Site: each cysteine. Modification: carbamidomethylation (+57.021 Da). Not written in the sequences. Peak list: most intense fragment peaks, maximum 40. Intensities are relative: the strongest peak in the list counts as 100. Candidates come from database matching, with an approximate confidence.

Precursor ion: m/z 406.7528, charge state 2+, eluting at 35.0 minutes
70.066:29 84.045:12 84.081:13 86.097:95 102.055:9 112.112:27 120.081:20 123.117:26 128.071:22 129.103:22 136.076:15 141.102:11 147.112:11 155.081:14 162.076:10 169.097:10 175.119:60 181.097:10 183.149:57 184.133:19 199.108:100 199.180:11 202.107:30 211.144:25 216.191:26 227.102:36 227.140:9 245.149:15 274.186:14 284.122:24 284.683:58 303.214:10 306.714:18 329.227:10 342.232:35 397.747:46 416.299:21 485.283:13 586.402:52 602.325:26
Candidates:
  (+26)-EAGLLKR: 70%
Neutral mass: 811.491 Da
Fragment annotation: 84.045 -> imm(E-H2O), 84.081 -> imm(K-NH3), 86.097 -> imm(L/I), 102.055 -> imm(E), 128.071 -> a1, 175.119 -> y1, 199.108 -> a2, 227.102 -> b2, 284.122 -> b3, 303.214 -> y2, 329.227 -> y6 2+, 397.747 -> parent-H2O 2+, 416.299 -> y3, 586.402 -> y5

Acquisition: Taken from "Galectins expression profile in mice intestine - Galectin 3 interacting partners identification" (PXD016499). Material from Mus musculus was analysed. The sample: strain: C57BL/6; material: jejunum enterocytes. The protease here was trypsin. Fragmentation was done with HCD.